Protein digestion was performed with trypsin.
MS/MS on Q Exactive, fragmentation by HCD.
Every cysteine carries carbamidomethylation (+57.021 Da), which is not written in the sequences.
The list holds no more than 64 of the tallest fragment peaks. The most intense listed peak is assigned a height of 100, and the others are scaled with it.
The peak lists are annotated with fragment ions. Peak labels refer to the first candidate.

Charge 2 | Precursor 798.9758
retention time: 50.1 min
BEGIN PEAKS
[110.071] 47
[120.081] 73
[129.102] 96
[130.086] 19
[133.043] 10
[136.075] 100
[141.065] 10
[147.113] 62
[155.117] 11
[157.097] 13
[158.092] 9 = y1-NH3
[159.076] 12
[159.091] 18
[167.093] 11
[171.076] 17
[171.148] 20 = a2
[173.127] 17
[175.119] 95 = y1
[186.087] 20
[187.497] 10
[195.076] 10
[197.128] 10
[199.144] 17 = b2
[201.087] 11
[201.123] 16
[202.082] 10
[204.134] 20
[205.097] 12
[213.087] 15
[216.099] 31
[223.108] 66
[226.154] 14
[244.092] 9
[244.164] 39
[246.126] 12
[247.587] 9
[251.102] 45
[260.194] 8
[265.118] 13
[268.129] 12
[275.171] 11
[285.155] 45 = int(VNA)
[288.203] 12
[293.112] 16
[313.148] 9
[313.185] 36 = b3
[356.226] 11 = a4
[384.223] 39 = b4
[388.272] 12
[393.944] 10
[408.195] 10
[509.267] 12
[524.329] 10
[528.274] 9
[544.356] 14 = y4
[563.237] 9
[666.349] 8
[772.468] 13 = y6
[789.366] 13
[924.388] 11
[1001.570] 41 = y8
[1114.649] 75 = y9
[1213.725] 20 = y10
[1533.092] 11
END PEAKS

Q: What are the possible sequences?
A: VVNAVLTQIDQIKR - 0.99

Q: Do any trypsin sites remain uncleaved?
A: Uncut after K13; total 1.

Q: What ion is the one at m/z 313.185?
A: The ion b3 accounts for m/z 313.185: the first 3 residues (VVN), charge 1+.

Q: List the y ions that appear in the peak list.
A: y1, y4, y6, y8, y9 and y10.